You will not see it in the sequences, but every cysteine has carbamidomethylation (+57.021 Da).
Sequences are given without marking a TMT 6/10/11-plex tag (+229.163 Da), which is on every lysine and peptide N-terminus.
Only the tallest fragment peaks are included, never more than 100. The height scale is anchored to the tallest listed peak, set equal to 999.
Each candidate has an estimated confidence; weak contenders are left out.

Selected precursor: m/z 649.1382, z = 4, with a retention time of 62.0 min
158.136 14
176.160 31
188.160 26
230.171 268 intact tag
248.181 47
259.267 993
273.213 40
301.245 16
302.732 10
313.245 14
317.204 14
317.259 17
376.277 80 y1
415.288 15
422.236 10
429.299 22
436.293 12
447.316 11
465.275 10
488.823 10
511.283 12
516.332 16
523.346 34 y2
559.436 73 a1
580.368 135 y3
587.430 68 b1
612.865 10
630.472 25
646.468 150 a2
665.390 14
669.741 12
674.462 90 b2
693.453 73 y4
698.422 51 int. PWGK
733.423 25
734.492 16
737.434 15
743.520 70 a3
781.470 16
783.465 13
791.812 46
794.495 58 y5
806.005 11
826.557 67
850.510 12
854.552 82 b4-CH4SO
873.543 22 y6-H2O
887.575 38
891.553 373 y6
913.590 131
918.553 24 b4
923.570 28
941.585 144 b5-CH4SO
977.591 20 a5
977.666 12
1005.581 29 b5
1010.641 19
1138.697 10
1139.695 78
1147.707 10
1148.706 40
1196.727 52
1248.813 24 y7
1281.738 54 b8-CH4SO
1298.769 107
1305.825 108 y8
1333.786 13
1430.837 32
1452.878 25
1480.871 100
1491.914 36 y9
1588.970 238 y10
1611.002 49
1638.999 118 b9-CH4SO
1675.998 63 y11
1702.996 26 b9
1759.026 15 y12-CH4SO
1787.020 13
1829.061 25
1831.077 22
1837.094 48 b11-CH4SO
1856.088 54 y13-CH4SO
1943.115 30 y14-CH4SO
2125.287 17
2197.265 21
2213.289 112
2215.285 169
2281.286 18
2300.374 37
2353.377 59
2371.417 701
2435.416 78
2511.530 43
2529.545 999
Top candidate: KSPM(+15.99)SPWGKPTLGFK (prob. 0.99)
Elemental formula: C110[13C]16H201N23[15N]4O28S; Monoisotopic mass: 2592.5273 Da; Matched intensity: 36%; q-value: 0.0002; Source protein: Large ribosomal subunit protein uL2 (rplB, P42919); Position in protein: 244-258; Protein's organism: Bacillus subtilis; Measured neutral mass: 2592.524 Da

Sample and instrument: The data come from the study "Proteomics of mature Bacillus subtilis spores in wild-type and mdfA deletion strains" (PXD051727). Species sampled: Bacillus subtilis PY79. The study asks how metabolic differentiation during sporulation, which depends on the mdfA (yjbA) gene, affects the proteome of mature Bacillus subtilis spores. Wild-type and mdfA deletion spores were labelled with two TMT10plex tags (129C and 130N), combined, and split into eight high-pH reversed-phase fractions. Conditions of this sample: strain: PY79; material: mature spores; extract: high pH reversed-phase peptide fraction; fraction: 8. Protein digestion was performed with trypsin. The measurements were made on Orbitrap Fusion.